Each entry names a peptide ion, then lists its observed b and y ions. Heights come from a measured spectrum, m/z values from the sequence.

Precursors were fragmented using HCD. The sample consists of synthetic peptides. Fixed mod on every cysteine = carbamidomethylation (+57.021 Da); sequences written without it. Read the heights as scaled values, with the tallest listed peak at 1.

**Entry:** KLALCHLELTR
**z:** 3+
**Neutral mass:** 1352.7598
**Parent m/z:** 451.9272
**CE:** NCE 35
Mass	norm. int.	Ion
175.119	0.33	y1+
242.186	0.05	b2+
276.167	0.13	y2+
313.223	0.02	b3+
362.202	0.08	b6++
384.722	0.60	y6++
389.251	0.42	y3+
426.307	0.04	b4+
464.737	0.70	y7++
483.266	0.02	b8++
518.293	1.00	y4+
521.279	0.35	y8++
556.798	0.76	y9++
586.338	0.09	b5+
613.340	0.43	y10++
631.377	0.98	y5+
723.397	0.11	b6+
768.436	0.58	y6+
928.467	0.42	y7+
1041.551	0.11	y8+
1112.588	0.03	y9+

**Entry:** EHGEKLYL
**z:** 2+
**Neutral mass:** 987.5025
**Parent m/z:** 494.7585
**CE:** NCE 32
Mass	norm. int.	Ion
132.102	0.47	y1+
267.109	1.00	b2+
295.165	0.81	y2+
324.130	0.16	b3+
347.680	0.05	b6++
429.211	0.18	b7++
430.237	0.75	y7++
453.173	0.19	b4+
536.344	0.11	y4+
581.268	0.22	b5+
665.387	0.04	y5+
694.352	0.33	b6+
722.408	0.37	y6+
857.415	0.10	b7+

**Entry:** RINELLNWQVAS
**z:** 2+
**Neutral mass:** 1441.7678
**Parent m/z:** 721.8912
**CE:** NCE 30
Mass	norm. int.	Ion
106.050	0.03	y1+
177.087	0.11	y2+
270.192	0.02	b2+
276.155	0.04	y3+
370.227	0.04	b6++
384.235	0.02	b3+
404.214	0.04	y4+
427.248	0.07	b7++
513.278	0.12	b4+
520.288	0.30	b8++
584.317	0.09	b9++
626.362	0.32	b5+
633.851	0.19	b10++
739.446	0.49	b6+
853.489	1.00	b7+
1039.568	0.29	b8+
1167.627	0.47	b9+
1266.695	0.08	b10+

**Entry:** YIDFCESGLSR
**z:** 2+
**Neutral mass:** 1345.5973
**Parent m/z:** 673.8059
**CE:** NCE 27
Mass	norm. int.	Ion
175.119	0.03	y1+
262.151	0.05	y2+
277.155	0.22	b2+
392.182	0.20	b3+
404.685	0.03	y7++
432.257	0.06	y4+
478.219	0.04	y8++
519.289	0.10	y5+
535.732	0.02	y9++
539.250	0.02	b4+
592.274	0.05	y10++
648.331	0.16	y6+
808.362	0.29	y7+
955.430	0.25	y8+
1070.457	1.00	y9+
1183.541	0.05	y10+

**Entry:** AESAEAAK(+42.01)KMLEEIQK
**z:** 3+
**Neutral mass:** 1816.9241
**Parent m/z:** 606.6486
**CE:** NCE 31
Mass	norm. int.	Ion
147.113	0.09	y1+
201.087	0.43	b2+
275.171	0.11	y2+
288.119	0.13	b3+
359.156	0.06	b4+
388.255	0.07	y3+
509.784	0.03	y8++
517.298	0.10	y4+
594.836	0.10	y9++
630.355	0.14	y10++
646.341	0.12	y5+
665.874	0.29	y11++
730.395	0.23	y12++
759.425	0.14	y6+
765.913	0.21	y13++
809.429	1.00	y14++
873.951	0.10	y15++
890.465	0.19	y7+
1018.560	0.17	y8+
1188.666	0.07	y9+
1259.703	0.06	y10+
1330.740	0.03	y11+

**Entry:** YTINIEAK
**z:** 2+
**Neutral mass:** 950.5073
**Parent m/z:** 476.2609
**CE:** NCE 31
Mass	norm. int.	Ion
147.113	0.11	y1+
218.150	0.33	y2+
265.118	0.30	b2+
344.205	0.02	y6++
347.193	0.24	y3+
460.277	0.21	y4+
492.245	0.02	b4+
574.320	0.58	y5+
687.404	1.00	y6+
788.451	0.66	y7+

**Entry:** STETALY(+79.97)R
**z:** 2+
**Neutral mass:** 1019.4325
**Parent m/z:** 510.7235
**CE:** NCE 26
Mass	norm. int.	Ion
175.119	0.08	y1+
189.087	0.43	b2+
301.639	0.08	y4++
318.130	0.10	b3+
352.162	0.02	y5++
416.684	0.08	y6++
418.149	0.37	y2+
419.177	0.10	b4+
467.208	0.06	y7++
490.214	0.05	b5+
531.233	0.61	y3+
602.270	0.75	y4+
703.317	1.00	y5+
832.360	0.57	y6+

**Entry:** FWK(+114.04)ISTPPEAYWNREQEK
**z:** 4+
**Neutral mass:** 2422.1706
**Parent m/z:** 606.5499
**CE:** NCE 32
Mass	norm. int.	Ion
147.113	0.10	y1+
276.155	0.02	y2+
334.155	0.09	b2+
483.897	0.08	y11+++
495.244	0.03	y7++
516.248	0.46	y12+++
533.257	0.02	y4+
576.293	0.11	b3+
576.775	0.03	y8++
612.294	0.14	y9++
676.815	0.13	y10++
689.377	0.07	b4+
697.348	0.03	y16+++
725.341	1.00	y11++
759.375	0.03	y17+++
773.868	0.62	y12++
776.409	0.02	b5+
803.401	0.08	y6+
824.392	0.05	y13++
867.917	0.02	b13++
877.457	0.08	b6+
989.480	0.07	y7+
1152.543	0.07	y8+
1223.580	0.07	y9+
1449.676	0.03	y11+